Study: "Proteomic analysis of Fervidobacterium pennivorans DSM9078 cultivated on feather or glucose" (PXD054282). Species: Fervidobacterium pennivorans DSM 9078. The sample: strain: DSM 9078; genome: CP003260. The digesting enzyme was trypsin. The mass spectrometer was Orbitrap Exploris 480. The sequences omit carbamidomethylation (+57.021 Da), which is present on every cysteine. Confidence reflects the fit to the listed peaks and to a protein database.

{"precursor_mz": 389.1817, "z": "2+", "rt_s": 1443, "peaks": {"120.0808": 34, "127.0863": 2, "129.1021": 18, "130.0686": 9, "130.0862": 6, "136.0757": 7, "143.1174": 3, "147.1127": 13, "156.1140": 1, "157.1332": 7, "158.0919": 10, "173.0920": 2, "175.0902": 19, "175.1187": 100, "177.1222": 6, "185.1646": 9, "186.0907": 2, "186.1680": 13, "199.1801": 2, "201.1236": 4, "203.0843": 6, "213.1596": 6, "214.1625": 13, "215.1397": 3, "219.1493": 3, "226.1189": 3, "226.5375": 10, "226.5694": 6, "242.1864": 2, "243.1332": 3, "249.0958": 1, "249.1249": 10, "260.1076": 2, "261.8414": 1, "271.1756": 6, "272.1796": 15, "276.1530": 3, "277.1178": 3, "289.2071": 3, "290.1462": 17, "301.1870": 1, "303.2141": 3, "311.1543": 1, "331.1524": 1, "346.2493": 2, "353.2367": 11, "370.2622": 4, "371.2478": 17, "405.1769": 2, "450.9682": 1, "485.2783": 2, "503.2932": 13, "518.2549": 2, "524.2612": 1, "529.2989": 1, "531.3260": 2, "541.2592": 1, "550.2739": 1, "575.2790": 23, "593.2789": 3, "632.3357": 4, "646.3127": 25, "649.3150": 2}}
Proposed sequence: MAGLDDR (99%)
PTMs: none
Chemical formula: C30H52N10O12S
Error: +0.2 ppm
Share of listed intensity explained: 41%
Measured neutral mass: 776.349 Da
Specificity: one end was not made by the enzyme
Fragment assignments:
158.0919	y1-NH3
175.0902	a2
175.1187	y1
203.0843	b2
260.1076	b3
290.1462	y2
405.1769	y3
518.2549	y4
575.2790	y5
646.3127	y6